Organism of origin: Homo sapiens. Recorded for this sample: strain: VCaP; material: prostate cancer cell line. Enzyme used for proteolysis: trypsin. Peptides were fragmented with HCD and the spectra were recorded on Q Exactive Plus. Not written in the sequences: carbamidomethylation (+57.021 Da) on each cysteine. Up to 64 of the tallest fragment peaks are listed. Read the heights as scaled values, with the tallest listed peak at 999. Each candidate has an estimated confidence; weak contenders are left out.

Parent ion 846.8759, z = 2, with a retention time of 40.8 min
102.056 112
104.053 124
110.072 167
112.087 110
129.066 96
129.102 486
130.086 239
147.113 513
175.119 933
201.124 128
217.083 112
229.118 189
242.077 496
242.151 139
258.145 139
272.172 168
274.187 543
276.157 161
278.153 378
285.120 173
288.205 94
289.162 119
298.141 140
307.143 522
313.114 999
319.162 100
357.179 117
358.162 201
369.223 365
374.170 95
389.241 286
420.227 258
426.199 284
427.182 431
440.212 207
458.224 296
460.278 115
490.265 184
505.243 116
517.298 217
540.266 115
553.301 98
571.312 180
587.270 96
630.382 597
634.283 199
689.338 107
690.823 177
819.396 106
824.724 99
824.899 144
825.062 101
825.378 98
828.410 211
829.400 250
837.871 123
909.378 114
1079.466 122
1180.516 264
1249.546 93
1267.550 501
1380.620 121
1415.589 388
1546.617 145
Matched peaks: {"y1": 147.11, "y2": 278.15, "y8": 1079.47, "y9": 1180.52, "y10": 1267.55, "y10++": 634.28, "y11": 1380.62, "y11++": 690.82, "b3": 242.08, "b4": 313.11, "b5": 426.20, "b13": 1415.59, "y1-H2O": 129.10, "y1-NH3": 130.09, "y10-H2O": 1249.55, "a4": 285.12, "parent-H2O++": 837.87, "GAL internal": 242.15, "immonium E": 102.06, "immonium M": 104.05, "immonium R-NH3": 112.09}
Matches:
  SN[-17.0265]GALSTEEREEEMK 0.70
Observed mass: 1691.737 Da